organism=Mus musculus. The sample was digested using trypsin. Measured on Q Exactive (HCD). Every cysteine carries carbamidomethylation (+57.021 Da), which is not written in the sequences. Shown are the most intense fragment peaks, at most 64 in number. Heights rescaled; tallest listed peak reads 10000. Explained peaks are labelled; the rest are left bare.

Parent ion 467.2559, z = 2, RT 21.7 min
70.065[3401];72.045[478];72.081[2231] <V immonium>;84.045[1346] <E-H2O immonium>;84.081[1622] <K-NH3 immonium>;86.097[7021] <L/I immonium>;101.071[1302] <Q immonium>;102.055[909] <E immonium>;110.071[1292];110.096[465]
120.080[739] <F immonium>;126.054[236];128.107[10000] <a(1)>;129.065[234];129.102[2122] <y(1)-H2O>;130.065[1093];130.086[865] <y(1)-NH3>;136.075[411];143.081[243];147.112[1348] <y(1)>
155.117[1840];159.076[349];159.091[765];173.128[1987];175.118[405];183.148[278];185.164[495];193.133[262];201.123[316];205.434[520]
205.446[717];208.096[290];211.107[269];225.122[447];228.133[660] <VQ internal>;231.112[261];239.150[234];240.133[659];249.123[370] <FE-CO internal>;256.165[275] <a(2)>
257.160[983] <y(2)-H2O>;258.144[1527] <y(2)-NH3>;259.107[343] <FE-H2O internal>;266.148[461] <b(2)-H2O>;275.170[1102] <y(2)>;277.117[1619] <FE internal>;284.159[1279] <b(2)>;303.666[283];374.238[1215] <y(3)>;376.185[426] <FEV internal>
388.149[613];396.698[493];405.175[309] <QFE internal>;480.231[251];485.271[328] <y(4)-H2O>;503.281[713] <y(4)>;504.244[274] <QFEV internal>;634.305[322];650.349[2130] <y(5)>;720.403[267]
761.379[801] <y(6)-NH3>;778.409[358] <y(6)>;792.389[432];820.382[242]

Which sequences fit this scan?
[Acetyl]-LQFEVQK [0.90]

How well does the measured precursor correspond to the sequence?
The expected m/z is 467.2556, making the error +0.6 ppm.

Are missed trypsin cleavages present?
There are none.